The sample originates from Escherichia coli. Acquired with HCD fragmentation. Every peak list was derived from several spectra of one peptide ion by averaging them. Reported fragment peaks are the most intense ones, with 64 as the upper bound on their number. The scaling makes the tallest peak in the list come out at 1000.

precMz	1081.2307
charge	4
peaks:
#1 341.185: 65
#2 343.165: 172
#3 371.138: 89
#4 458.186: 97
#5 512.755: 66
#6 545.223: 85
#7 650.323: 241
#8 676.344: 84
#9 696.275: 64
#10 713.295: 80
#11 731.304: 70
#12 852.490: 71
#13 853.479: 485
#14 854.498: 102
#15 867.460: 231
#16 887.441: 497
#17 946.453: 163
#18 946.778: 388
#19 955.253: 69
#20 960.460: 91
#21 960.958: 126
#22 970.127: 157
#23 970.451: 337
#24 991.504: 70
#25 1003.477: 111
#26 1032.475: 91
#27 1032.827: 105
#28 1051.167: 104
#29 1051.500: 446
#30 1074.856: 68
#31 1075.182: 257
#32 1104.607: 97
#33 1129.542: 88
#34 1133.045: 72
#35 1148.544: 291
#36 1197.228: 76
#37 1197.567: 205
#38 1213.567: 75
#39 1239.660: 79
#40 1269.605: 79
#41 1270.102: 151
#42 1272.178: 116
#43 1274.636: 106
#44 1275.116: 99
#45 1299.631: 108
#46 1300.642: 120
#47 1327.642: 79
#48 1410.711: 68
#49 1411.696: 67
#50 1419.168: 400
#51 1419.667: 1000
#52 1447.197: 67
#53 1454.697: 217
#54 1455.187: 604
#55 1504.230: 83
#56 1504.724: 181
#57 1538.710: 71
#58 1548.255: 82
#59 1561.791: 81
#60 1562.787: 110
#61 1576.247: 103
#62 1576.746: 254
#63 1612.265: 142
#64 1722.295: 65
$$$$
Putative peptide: N[+0.9840]DIDSWFGYAGSVAPSDIYN[+0.9840]LDRSDFDFGAHPNPSGPYR, high, 90%
Residues whose order the peaks leave open: N1-W6, P15-S16, Y19-D22, R23-D27, F28-A30, P32-N33, P34-R39
Assignments:
512.755,y9++
650.323,y12++
676.344,y6
887.441,y8
946.778,y25+++
960.460,y17++
960.958,y17++ M+1
970.451,y26+++
1003.477,y27+++
1032.475,y28+++
1051.500,y29+++
1075.182,y30+++
1129.542,y31+++
1148.544,y32+++
1197.567,y33+++
1213.567,y21++
1270.102,y22++
1299.631,y12
1300.642,y12 M+1
1327.642,y23++
1419.667,y25++
1455.187,y26++
1504.724,y27++
1548.255,y28++
1576.746,y29++
1612.265,y30++
1722.295,y32++